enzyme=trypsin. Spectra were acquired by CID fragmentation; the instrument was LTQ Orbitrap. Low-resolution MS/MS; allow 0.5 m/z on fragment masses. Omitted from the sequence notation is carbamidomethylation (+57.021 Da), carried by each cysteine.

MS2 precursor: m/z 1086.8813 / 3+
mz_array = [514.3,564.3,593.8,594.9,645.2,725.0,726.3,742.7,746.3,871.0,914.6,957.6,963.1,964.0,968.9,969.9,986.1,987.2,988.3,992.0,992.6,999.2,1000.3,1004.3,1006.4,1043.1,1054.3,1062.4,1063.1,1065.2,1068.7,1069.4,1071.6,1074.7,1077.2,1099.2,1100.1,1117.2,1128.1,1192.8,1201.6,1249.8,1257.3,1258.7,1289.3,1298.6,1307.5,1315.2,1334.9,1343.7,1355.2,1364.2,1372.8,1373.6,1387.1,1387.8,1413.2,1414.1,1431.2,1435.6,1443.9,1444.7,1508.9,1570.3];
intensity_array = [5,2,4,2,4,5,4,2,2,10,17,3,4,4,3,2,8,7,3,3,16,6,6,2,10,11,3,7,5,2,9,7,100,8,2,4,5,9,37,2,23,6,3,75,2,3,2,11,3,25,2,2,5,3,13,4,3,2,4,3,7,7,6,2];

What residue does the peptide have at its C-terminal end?
R, arginine.

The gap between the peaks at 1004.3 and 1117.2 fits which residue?
It works out to 112.9, which fits leucine or isoleucine (L/I) (residue mass 113.1).

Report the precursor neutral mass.
From (m/z − 1.00728) × 3 we get 3257.622 Da.

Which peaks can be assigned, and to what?
645.2 is y6, 999.2 is y10, 871.0 is y18²⁺, 914.6 is y19²⁺, 992.6 is y21²⁺, 1043.1 is y22²⁺, 1071.6 is y23²⁺, 1128.1 is y24²⁺, 1201.6 is y25²⁺, 1258.7 is y26²⁺, 1315.2 is y27²⁺, 1343.7 is y28²⁺, 1387.1 is y29²⁺, 1443.9 is y30²⁺, 1006.4 is y31³⁺, 1004.3 is b9, 1117.2 is b10, 1372.8 is b28²⁺, 725.0 is b7-H2O

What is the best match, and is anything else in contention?
ELENSGINFIGTGVSGGEEGALKGPSIMPGGQR
Confidence: very strong, 99%

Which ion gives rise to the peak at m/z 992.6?
You are looking at y21²⁺ at m/z 992.6, which corresponds to the last 21 residues (GVSGGEEGALKGPSIMPGGQR), charge 2+.

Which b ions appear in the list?
b9, b10 and b28.

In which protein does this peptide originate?
6-phosphogluconate dehydrogenase, decarboxylating (C8U37_10721, A0A2T5ILF1), residues 114 to 146.

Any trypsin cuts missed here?
Total missed: 1 (after K23).